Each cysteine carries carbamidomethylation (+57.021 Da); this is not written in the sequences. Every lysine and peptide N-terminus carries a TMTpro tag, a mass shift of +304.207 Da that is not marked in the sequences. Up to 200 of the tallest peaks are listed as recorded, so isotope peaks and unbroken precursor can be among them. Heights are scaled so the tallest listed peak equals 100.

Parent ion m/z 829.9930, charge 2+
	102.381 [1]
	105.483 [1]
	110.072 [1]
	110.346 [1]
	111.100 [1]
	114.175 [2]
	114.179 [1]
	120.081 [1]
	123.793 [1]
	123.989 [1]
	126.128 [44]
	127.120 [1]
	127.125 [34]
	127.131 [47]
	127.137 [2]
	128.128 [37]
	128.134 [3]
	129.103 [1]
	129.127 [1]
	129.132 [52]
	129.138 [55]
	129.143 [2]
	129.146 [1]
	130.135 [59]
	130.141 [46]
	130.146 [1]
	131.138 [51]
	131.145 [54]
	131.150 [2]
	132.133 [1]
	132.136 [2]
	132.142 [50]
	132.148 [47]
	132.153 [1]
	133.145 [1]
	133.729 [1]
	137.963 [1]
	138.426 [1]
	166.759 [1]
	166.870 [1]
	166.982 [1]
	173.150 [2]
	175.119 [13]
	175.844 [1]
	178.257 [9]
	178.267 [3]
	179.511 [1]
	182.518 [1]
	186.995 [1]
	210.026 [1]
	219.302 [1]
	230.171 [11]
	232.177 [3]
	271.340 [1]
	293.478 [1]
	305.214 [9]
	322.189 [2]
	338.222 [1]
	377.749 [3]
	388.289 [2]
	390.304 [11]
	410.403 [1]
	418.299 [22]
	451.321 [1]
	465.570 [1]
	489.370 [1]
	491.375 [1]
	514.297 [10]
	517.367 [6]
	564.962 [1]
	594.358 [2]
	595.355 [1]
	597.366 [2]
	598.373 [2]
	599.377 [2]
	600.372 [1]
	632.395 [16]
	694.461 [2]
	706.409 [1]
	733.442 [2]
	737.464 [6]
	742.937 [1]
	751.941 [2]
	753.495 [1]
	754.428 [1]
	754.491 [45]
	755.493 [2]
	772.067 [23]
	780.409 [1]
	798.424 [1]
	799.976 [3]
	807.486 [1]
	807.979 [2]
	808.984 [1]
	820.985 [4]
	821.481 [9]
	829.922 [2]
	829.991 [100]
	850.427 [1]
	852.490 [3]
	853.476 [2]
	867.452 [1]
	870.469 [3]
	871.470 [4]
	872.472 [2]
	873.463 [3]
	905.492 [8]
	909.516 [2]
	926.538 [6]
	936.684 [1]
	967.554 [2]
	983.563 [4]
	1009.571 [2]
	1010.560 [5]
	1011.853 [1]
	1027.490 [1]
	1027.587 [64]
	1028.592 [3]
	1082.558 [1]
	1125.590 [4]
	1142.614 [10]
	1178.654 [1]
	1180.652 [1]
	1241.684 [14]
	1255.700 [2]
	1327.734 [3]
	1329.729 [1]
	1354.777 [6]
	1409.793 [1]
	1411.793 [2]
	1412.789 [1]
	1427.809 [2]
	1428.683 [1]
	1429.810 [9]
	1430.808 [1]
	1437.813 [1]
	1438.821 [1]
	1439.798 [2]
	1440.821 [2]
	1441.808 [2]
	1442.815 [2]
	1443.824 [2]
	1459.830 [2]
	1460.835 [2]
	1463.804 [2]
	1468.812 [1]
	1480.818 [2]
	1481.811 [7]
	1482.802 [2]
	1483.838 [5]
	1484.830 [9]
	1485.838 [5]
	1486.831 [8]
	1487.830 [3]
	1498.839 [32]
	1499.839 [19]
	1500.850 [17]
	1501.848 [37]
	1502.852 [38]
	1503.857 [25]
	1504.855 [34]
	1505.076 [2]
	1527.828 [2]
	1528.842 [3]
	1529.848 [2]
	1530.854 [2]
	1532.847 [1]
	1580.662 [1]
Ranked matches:
- LVDTGDKFR: almost certain, 99%
Modifications: only the fixed ones
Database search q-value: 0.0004
Protein: Spectrin beta chain, non-erythrocytic 1 (Sptbn1, Q62261)
Residues: 1907-1915
Protein's organism: Mus musculus
Labelled peaks:
p^2+ 829.991
y6 1027.587
reporter ion 130.135
reporter ion 129.138
reporter ion 131.145
reporter ion 129.132
reporter ion 131.138
reporter ion 132.142
reporter ion 127.131
reporter ion 132.148
reporter ion 130.141
y3 754.491
reporter ion 126.128
reporter ion 128.128
reporter ion 127.125
b1 418.299
b3 632.395
y8 1241.684
y1 175.119
a1 390.304
y7 1142.614
y6^2+ 514.297
cleaved tag 305.214
p-NH3^2+ 821.481
b6 905.492
y3-NH3 737.464
b2 517.367
y5 926.538
y6-NH3 1010.560
y7-NH3 1125.590
p-H2O^2+ 820.985
y4-NH3 852.490
y6 M+1 1028.592
reporter ion 128.134
y2 322.189
reporter ion 131.150
reporter ion 129.143
b4 733.442
y6-H2O 1009.571
y3 M+1 755.493
reporter ion 127.137
reporter ion 132.136
y5-NH3 909.516
reporter ion 129.127
b8^2+ 742.937
reporter ion 132.133
internal-TGDK 706.409
reporter ion 129.146
a2 489.370
F immonium 120.081
reporter ion 127.120
reporter ion 133.145
reporter ion 132.153
reporter ion 130.146

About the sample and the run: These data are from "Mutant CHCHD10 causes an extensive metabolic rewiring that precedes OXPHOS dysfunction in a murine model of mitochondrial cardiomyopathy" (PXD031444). The sample comes from Mus musculus. Experimental condition: material: heart. The protease used was trypsin. Instrument: Orbitrap Fusion Lumos; fragmentation: HCD.